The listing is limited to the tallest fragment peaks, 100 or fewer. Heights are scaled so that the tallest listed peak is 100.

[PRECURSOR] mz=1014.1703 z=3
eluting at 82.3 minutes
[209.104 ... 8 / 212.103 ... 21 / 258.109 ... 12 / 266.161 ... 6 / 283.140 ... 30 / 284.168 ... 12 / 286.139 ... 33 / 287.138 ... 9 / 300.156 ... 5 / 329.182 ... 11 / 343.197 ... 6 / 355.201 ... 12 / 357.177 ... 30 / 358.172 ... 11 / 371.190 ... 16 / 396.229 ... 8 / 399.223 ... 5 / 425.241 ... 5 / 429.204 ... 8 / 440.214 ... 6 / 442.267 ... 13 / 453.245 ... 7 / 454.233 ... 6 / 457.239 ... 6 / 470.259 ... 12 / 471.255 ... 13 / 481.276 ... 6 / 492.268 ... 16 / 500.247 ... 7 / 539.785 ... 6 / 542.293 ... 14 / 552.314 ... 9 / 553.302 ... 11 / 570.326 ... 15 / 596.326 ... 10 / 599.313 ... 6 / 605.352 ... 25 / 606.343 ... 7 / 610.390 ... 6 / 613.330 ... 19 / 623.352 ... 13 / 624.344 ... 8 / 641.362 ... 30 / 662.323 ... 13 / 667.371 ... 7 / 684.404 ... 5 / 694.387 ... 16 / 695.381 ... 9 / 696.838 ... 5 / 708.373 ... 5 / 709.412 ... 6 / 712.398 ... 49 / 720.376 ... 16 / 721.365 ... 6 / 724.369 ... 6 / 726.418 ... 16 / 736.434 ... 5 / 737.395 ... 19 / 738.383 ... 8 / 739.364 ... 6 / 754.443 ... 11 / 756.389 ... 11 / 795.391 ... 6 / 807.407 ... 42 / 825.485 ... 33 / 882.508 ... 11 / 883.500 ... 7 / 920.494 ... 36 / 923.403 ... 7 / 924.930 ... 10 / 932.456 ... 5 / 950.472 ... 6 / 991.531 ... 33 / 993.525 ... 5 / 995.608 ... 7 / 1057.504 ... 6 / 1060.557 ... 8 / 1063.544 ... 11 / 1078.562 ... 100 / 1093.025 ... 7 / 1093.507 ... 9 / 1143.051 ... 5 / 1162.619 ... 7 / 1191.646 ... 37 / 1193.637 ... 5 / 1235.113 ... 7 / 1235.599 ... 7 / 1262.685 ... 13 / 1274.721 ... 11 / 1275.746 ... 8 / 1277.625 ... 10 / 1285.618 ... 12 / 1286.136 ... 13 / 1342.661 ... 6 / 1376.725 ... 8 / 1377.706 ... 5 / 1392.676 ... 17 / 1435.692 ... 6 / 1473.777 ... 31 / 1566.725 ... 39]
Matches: no reliable match
Precursor neutral mass: 3039.489 Da

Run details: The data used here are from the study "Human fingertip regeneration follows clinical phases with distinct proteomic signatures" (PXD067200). This sample is of Homo sapiens origin. Sample details: material: wound fluid; clinical group: fingertip amputation wound; treatment: silicone finger cap. The digestion used trypsin. The mass spectrometer used for acquisition was Q Exactive HF.